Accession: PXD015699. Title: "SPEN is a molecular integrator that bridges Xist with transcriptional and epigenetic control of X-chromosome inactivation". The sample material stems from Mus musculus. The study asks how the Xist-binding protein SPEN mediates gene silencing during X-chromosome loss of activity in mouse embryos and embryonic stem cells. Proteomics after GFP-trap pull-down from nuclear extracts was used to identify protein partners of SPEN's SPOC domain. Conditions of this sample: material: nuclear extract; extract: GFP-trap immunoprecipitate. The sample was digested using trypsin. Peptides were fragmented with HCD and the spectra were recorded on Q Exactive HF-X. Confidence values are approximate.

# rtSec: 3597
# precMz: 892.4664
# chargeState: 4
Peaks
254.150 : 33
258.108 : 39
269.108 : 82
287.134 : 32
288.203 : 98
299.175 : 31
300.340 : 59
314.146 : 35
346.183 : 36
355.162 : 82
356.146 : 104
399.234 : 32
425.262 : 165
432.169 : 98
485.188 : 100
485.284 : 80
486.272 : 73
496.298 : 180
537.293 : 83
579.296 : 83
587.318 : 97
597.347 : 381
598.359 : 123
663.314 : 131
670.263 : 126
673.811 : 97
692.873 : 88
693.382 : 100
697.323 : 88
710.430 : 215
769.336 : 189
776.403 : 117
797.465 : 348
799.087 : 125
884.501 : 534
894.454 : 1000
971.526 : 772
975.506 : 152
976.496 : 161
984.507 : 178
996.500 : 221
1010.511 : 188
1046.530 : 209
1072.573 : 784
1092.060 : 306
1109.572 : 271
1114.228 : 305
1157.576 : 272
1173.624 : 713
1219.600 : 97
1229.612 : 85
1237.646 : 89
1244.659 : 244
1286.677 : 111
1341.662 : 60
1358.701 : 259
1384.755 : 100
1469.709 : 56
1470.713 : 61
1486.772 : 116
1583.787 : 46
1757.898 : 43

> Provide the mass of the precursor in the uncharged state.
A neutral mass of 3565.836 Da follows from (m/z − 1.00728) × 4.

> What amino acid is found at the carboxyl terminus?
Arginine, R.

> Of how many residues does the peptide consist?
Its length is 33 residues.

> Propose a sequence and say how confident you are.
* VKPEEENAVLKFPEQAGTLQNATTSSSLTAHLR | 0.99

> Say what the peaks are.
int(EQ)	258.108
int(NAT)	287.134
y2	288.203
y5 2+	299.175
int(QNA)	314.146
int(PEQ)	355.162
int(PEE)	356.146
y7 2+	399.234
y3	425.262
int(PEEE)	485.188
y9 2+	486.272
y4	496.298
y11 2+	587.318
y5	597.347
int(PEEENA)	670.263
b12 2+	692.873
y6	710.430
y7	797.465
y8	884.501
y9	971.526
b18-H2O 2+	975.506
b18 2+	984.507
b9	996.500
y10	1072.573
y21 2+	1092.060
b10	1109.572
y11	1173.624
y12	1244.659
y13-NH3	1341.662
y13	1358.701
b12	1384.755
y14	1486.772
y17	1757.898

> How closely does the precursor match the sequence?
The calculated m/z is 892.4667, so the error is -0.3 ppm.

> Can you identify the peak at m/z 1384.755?
mz=1384.755; ion=b12; description=the first 12 residues (VKPEEENAVLKF), charge 1+

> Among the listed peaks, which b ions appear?
b9, b10, b12 and b18.

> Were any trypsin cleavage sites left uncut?
1; cleavage was missed after K11.